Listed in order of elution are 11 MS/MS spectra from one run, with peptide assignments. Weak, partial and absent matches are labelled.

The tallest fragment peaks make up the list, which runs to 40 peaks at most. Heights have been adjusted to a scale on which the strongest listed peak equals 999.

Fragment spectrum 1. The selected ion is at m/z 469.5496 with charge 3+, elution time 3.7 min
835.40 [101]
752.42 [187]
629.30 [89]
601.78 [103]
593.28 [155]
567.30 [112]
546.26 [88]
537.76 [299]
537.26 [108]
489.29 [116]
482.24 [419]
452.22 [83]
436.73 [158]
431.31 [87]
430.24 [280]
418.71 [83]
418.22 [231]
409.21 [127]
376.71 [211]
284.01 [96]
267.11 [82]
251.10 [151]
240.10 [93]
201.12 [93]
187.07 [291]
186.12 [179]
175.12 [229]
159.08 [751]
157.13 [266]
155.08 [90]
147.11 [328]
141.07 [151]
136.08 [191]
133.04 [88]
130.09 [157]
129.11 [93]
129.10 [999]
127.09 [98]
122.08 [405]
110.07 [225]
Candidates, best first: {"DAEQGAC(+57.02)EDKKR": "probable"}
PTMs: carbamidomethylation on C7 | Theoretical neutral mass: 1405.6256 Da | Bond coverage: 6 of 11 | Neutral mass: 1405.627 Da
Assignments:
129.11: immonium R
133.04: immonium C(cam)
159.08: a(2)
175.12: y(1)
187.07: b(2)
409.21: y(6)-H2O^2
418.22: y(6)^2
431.31: y(3)
482.24: y(8)^2
537.26: y(9)-H2O^2
537.76: y(9)-NH3^2
546.26: y(9)^2
601.78: y(10)-H2O^2
835.40: y(6)

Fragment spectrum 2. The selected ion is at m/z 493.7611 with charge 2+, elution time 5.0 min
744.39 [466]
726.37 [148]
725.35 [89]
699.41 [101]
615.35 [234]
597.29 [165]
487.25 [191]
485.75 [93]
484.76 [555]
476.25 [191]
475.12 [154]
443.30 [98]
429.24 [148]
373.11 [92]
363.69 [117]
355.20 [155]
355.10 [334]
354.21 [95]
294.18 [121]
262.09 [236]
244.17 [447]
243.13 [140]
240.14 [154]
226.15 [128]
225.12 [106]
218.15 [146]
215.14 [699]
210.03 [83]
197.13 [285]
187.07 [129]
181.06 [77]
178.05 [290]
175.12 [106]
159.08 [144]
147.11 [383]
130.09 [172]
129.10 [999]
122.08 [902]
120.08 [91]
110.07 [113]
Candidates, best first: {"ELEKDQPK": "probable"}
PTMs: none | Theoretical neutral mass: 985.5080 Da | Bond coverage: 6 of 7 | Neutral mass: 985.508 Da
Assignments:
129.10: y(1)-H2O
130.09: y(1)-NH3
147.11: y(1)
215.14: a(2)
225.12: b(2)-H2O
226.15: y(2)-H2O
243.13: b(2)
244.17: y(2)
354.21: y(3)-H2O
363.69: y(6)-H2O^2
429.24: y(7)^2
484.76: precursor-H2O^2
487.25: y(4)
597.29: b(5)-H2O
615.35: y(5)
725.35: b(6)-H2O
726.37: y(6)-H2O
744.39: y(6)

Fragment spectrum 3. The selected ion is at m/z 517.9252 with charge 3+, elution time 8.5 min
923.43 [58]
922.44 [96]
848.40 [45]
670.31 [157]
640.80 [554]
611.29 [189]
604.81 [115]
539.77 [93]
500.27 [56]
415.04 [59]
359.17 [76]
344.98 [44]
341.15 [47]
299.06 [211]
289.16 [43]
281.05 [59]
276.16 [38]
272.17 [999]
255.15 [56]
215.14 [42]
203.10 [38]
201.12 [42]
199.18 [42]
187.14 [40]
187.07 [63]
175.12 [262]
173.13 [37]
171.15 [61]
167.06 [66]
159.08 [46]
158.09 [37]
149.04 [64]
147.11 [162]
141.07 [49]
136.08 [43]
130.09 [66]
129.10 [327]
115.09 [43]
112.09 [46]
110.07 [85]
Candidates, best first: no reliable match
Neutral mass: 1550.754 Da

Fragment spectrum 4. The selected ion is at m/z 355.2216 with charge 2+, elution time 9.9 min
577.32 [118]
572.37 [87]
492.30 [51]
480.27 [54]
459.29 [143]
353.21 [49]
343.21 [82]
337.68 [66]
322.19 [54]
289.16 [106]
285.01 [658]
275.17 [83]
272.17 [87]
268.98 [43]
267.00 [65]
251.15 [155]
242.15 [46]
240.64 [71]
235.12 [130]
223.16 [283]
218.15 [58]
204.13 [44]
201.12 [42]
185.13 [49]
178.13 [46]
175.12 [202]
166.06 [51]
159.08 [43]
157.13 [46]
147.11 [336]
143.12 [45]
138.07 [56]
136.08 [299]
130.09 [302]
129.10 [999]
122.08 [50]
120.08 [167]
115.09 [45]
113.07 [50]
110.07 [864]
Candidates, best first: {"HIALGAK": "probable"}
PTMs: none | Theoretical neutral mass: 708.4283 Da | Bond coverage: 6 of 6 | Neutral mass: 708.429 Da
Assignments:
110.07: immonium H
129.10: y(1)-H2O
130.09: y(1)-NH3
147.11: y(1)
201.12: y(2)-NH3
218.15: y(2)
223.16: a(2)
242.15: int. ALG
251.15: b(2)
275.17: y(3)
322.19: b(3)
459.29: y(5)
492.30: b(5)
572.37: y(6)

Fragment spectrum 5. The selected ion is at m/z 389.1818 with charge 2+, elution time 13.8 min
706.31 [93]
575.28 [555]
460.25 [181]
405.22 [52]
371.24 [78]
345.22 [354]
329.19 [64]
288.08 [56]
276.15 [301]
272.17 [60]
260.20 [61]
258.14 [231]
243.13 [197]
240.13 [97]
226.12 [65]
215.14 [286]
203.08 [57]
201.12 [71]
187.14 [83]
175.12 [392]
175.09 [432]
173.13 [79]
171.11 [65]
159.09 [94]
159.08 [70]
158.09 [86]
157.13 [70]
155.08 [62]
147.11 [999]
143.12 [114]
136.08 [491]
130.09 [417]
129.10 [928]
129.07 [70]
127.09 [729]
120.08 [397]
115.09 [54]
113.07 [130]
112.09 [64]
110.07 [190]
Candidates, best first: {"AMDDGLR": "probable"}
PTMs: none | Theoretical neutral mass: 776.3487 Da | Bond coverage: 4 of 6 | Neutral mass: 776.349 Da
Assignments:
112.09: immonium R-NH3
158.09: y(1)-NH3
175.09: a(2)
175.12: y(1)
203.08: b(2)
288.08: int. DDG
345.22: y(3)
460.25: y(4)
575.28: y(5)

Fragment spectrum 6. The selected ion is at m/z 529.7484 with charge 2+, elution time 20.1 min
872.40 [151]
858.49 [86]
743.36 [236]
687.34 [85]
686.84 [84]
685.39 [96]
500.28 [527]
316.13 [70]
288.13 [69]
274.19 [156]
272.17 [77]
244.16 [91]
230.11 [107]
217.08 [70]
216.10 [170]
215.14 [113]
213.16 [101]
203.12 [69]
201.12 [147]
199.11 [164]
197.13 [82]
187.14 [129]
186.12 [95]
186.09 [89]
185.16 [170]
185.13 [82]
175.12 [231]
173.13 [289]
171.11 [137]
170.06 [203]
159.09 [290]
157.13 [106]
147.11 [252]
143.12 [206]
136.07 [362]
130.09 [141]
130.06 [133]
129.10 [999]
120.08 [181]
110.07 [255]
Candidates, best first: {"WEAGDPEVR": "probable"}
PTMs: none | Theoretical neutral mass: 1057.4829 Da | Bond coverage: 5 of 8 | Neutral mass: 1057.482 Da
Assignments:
159.09: immonium W
175.12: y(1)
274.19: y(2)
288.13: a(2)
316.13: b(2)
500.28: y(4)
743.36: y(7)
872.40: y(8)

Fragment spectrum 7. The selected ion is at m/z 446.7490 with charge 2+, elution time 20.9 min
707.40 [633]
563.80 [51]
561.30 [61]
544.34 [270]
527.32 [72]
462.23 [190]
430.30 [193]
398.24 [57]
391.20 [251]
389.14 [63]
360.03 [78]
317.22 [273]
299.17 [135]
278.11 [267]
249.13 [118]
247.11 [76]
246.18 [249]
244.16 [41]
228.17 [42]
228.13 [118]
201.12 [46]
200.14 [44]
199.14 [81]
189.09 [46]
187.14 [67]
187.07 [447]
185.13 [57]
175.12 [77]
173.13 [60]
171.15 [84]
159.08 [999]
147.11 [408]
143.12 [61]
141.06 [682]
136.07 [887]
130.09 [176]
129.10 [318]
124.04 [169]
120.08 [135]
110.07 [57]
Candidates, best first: no peptide assigned
Neutral mass: 891.483 Da

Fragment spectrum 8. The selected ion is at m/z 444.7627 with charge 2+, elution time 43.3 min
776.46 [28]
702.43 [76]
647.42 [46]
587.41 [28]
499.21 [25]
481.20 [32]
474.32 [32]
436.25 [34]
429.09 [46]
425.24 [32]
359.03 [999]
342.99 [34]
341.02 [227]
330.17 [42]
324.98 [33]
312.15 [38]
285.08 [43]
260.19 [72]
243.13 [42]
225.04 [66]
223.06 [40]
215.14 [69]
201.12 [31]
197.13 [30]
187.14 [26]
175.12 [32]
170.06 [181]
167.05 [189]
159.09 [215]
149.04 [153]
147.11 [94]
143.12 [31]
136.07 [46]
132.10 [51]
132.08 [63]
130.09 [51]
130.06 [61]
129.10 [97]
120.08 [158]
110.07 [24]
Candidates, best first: {"WDITILK": "probable"}
PTMs: none | Theoretical neutral mass: 887.5117 Da | Bond coverage: 5 of 6 | Neutral mass: 887.511 Da
Assignments:
129.10: y(1)-H2O
130.09: y(1)-NH3
147.11: y(1)
159.09: immonium W
260.19: y(2)
436.25: precursor-NH3^2
474.32: y(4)
587.41: y(5)
702.43: y(6)

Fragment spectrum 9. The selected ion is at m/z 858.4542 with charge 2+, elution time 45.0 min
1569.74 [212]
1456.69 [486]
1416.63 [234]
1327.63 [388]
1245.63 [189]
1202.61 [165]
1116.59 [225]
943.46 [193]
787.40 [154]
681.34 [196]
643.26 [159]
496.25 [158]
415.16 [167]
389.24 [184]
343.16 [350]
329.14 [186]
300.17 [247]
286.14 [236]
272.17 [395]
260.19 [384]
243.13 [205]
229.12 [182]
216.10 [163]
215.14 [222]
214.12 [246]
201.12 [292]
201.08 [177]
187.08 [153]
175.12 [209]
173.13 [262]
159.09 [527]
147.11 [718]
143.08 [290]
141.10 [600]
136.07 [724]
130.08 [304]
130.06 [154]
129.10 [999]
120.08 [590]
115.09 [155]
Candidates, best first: {"AAAEQELTRIEDELK": "likely"}
Neutral mass: 1714.894 Da
Assignments:
115.09: a(2)
129.10: y(1)-H2O
130.08: y(1)-NH3
143.08: b(2)
147.11: y(1)
214.12: b(3)
260.19: y(2)
329.14: int. AEQ
343.16: b(4)
389.24: y(3)
787.40: y(13)^2
1327.63: b(12)
1456.69: b(13)

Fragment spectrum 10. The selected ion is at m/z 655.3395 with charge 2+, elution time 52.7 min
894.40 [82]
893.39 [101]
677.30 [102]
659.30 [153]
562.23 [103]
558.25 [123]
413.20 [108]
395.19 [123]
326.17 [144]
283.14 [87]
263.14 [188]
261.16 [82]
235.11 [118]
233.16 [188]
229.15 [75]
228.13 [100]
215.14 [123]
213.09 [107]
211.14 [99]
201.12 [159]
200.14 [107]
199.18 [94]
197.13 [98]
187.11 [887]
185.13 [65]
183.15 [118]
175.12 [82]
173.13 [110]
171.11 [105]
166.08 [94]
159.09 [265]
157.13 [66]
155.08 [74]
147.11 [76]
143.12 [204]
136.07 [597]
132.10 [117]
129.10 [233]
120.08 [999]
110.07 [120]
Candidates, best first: unidentified
Neutral mass: 1308.664 Da

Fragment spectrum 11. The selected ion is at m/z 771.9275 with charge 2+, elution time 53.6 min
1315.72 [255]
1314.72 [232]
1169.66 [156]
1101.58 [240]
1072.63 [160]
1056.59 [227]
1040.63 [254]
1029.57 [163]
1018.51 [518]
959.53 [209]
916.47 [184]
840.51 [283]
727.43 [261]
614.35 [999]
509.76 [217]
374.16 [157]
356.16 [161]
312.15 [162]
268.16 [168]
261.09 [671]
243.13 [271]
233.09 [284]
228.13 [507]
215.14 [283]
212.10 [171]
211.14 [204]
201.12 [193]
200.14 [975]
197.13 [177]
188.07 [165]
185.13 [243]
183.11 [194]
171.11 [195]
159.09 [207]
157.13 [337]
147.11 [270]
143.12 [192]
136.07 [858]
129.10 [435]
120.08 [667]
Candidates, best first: {"MELESILLPGIEAK": "confident"}
PTMs: none | Theoretical neutral mass: 1541.8375 Da | Bond coverage: 7 of 13 | Neutral mass: 1541.840 Da
Assignments:
129.10: y(1)-H2O
147.11: y(1)
200.14: y(2)-H2O
201.12: y(2)-NH3
233.09: a(2)
261.09: b(2)
268.16: int. LPG
356.16: b(3)-H2O
614.35: y(6)
727.43: y(7)
840.51: y(8)
1040.63: y(10)
1169.66: y(11)

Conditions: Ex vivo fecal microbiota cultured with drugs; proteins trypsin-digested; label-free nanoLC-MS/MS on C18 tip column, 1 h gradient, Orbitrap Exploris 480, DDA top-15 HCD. Conditions of this sample: organism: human gut metagenome; material: feces (ex vivo cultured gut microbiota). Proteolysis: trypsin. Fragmentation by HCD; spectra measured on Orbitrap Exploris 480.